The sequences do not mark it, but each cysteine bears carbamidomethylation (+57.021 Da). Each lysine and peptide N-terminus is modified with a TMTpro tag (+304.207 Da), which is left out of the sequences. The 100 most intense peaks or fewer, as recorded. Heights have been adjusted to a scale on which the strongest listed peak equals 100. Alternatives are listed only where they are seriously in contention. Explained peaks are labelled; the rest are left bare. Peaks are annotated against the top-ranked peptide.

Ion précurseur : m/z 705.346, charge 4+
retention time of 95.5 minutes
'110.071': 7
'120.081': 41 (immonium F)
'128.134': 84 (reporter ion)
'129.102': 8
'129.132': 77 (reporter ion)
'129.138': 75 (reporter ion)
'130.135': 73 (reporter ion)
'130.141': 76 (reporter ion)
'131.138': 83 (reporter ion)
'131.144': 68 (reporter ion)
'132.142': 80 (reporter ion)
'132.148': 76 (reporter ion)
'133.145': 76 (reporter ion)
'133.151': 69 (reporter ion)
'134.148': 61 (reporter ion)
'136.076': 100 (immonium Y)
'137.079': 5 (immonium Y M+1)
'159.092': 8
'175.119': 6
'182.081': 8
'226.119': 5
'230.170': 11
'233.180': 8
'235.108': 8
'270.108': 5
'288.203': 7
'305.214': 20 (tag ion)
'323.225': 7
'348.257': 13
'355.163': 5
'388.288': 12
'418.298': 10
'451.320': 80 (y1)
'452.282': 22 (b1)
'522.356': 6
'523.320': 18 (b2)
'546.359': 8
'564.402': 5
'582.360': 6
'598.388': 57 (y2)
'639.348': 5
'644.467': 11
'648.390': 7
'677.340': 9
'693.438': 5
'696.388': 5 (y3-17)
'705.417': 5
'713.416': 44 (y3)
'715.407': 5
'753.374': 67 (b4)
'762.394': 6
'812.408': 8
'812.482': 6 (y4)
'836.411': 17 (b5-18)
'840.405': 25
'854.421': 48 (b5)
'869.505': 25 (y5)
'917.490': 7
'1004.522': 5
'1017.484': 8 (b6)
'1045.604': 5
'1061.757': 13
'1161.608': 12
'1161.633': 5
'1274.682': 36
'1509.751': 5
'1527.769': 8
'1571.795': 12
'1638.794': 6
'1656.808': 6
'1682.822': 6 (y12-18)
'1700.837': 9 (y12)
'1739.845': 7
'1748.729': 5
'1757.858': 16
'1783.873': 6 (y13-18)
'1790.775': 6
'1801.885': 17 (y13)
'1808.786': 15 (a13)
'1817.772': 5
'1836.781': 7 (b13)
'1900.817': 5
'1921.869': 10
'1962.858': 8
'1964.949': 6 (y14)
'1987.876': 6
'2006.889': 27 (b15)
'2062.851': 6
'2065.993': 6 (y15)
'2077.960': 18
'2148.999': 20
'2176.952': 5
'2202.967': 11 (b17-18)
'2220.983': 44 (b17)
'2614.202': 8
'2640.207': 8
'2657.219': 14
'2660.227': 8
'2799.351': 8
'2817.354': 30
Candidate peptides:
1. FADDTYTESYISTIGVDFK, carrying a calcium ion in place of two protons (+37.947 Da) at an undetermined site - high

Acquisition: Material from Rattus norvegicus was analysed. Recorded for this sample: material: hippocampus; time: aged (70 weeks old at start); tmt mix: ethanol gavage and water gavage rats; fraction: 24. Digestion enzyme: trypsin. The peptides were measured on Q Exactive HF.